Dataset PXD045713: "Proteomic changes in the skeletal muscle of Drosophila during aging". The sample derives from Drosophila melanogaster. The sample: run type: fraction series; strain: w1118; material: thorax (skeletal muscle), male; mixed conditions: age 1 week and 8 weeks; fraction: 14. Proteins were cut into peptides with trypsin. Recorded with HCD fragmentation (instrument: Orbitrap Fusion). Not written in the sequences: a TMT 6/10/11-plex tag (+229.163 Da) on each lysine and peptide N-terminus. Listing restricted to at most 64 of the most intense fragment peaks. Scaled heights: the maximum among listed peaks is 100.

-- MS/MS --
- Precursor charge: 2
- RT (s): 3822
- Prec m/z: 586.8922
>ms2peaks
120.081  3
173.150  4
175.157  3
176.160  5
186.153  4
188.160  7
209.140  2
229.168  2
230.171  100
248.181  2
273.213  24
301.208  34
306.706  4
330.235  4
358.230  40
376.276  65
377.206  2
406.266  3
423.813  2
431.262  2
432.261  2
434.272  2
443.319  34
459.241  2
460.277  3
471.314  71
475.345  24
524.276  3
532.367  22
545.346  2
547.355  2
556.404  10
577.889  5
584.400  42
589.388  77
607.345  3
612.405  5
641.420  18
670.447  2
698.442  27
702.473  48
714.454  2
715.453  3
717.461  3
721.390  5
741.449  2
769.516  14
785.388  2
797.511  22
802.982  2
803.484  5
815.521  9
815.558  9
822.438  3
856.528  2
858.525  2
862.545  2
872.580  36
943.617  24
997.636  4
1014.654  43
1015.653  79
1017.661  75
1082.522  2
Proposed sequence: AGLLGGVK - 99%
Mods: only the fixed ones | Calculated mass: 1171.7694 Da | Neutral mass: 1171.770 Da | Residues whose order the peaks leave open: none
Peak labels: 230.171 [tag ion], 273.213 [a1], 301.208 [b1], 330.235 [a2], 358.230 [b2], 376.276 [y1], 443.319 [a3], 471.314 [b3], 475.345 [y2], 532.367 [y3], 556.404 [a4], 577.889 [p-H2O++], 584.400 [b4], 589.388 [y4], 641.420 [b5], 670.447 [a6], 698.442 [b6], 702.473 [y5], 769.516 [a7], 797.511 [b7], 815.558 [y6], 872.580 [y7]